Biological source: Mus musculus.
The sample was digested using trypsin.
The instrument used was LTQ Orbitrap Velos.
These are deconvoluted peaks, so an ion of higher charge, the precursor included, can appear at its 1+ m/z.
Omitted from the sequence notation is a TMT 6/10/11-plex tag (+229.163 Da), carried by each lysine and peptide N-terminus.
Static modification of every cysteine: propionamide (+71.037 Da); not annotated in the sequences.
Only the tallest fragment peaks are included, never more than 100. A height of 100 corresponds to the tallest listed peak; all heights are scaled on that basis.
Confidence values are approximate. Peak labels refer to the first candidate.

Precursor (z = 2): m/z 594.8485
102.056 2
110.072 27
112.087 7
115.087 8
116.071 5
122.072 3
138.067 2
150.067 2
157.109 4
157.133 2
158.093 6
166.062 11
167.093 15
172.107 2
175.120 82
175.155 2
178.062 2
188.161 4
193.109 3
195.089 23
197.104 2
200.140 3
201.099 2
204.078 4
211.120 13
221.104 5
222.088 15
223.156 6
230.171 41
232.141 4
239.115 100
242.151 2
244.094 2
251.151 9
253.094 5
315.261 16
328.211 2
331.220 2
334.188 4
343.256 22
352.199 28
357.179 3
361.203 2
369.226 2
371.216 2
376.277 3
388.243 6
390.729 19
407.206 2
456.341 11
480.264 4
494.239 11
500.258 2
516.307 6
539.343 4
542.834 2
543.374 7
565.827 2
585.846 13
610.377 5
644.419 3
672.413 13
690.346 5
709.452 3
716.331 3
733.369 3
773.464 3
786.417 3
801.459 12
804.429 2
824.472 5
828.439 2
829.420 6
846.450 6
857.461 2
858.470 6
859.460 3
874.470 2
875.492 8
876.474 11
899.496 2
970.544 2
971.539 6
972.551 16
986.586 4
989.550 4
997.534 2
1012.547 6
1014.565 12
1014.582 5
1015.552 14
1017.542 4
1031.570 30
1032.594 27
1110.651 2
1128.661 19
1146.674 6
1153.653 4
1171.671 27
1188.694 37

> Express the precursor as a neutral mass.
First m/z − 1.00728, then × 2: 1187.682 Da.

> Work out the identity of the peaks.
175.120	y1
331.220	y2
388.243	y3
733.369	y6
846.450	y7
343.256	b1
456.341	b2
543.374	b3
672.413	b4
801.459	b5
858.470	b6
1014.582	b7
157.109	y1-H2O
158.093	y1-NH3
371.216	y3-NH3
500.258	y4-NH3
716.331	y6-NH3
828.439	y7-H2O
829.420	y7-NH3
315.261	a1
644.419	a4
773.464	a5
986.586	a7
585.846	prec-H2O++
1188.694	prec
102.056	immonium E
112.087	immonium R-NH3
230.171	intact tag

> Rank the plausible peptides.
ILSEEGRR
Est. probability: 0.99

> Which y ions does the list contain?
y1, y2, y3, y6 and y7.